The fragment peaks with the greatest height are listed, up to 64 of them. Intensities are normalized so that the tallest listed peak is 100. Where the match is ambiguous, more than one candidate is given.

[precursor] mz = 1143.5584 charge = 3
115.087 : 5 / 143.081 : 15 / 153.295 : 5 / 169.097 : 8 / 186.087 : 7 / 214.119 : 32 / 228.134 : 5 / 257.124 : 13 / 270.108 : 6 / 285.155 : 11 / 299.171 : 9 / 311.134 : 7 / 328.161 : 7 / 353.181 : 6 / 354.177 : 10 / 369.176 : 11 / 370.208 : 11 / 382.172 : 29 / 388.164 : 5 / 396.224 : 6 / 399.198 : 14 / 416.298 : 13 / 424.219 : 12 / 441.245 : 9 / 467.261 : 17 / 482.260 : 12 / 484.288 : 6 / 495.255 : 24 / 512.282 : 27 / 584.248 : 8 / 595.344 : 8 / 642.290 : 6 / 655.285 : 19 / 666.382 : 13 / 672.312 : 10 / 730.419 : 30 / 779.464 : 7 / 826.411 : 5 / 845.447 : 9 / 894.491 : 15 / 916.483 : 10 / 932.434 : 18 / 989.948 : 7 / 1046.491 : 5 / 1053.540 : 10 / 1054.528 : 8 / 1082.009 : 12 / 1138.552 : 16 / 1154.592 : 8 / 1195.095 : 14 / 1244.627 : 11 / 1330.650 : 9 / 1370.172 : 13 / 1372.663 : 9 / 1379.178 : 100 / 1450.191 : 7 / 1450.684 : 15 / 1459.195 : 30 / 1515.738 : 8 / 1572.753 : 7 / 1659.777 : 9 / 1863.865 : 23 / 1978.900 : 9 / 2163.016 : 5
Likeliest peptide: AAAANLC[+57.0215]PGDVILAIDGFGTESMTHADAQDRIK - 99%
Calculated mass: 3427.6500 Da
Share of listed intensity explained: 83%
Backbone bonds with an ion: 22 of 32
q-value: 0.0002
Organism: Homo sapiens
Residues the ladder does not order: G9-D10, G17-F18, G19-E21, S22-M23, A28-D30, R31-K33
Fragment annotation:
a2	115.087
b2	143.081
internal-AN	186.087
b3	214.119
internal-NL	228.134
internal-AAN	257.124
internal-PGD	270.108
b4	285.155
internal-ANL	299.171
internal-AAAN	328.161
internal-PGDV	369.176
internal-AANL	370.208
b5-NH3	382.172
internal-NLC[+57.0215]	388.164
b5	399.198
y3	416.298
internal-PGDVI	482.260
a6	484.288
b6-NH3	495.255
b6	512.282
internal-PGDVIL	595.344
b7-NH3	655.285
b7	672.312
y6	730.419
y7	845.447
y8	916.483
y17++	932.434
y18++	989.948
y19++	1046.491
y9	1053.540
y20++	1082.009
y21++	1138.552
y10	1154.592
y22++	1195.095
y23++	1244.627
y25++	1330.650
y26-H2O++	1370.172
y12	1372.663
y26++	1379.178
y27-H2O++	1450.191
y27-NH3++	1450.684
y27++	1459.195
y28++	1515.738
y29++	1572.753
y15	1659.777
y17	1863.865
y18	1978.900
y20	2163.016

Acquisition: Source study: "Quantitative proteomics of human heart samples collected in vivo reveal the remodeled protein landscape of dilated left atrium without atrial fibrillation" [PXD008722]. Sample origin: Homo sapiens. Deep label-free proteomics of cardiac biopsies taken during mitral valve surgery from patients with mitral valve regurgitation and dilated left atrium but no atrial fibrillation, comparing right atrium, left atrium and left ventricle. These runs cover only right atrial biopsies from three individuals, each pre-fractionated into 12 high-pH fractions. Sample details: material: right atrium biopsy; clinical group: mitral valve regurgitation; fraction: 11. The proteins underwent trypsin digestion. Instrument used: Q Exactive. Fragmentation used: HCD.